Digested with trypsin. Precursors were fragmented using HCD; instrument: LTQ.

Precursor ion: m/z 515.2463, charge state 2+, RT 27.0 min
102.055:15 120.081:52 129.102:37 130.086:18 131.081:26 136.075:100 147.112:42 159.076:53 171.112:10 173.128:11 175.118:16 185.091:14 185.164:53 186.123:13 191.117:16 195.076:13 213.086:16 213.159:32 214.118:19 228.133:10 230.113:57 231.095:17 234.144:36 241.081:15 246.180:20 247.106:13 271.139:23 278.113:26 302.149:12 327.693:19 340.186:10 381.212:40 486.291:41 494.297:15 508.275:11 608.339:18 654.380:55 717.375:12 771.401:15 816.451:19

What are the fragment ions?
147.112  y1
234.144  y2
381.212  y3
494.297  y4
608.339  y5
771.401  y6
129.102  y1-H2O
130.086  y1-NH3
241.081  b2-H2O
102.055  a1
231.095  a2
120.081  imm(F)
136.075  imm(Y)

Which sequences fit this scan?
EEYNIFSK
Chance of being right: 99%

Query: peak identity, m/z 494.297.
Peak at m/z 494.297, assigned y4: the last 4 residues (IFSK), charge 1+.

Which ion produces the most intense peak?
You are looking at imm(Y) at m/z 136.075, which corresponds to the immonium ion of tyrosine.

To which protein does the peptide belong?
MLP-like protein 168 (MLP168, Q9C7I3), residues 91 to 98 (shared; other genes: 2).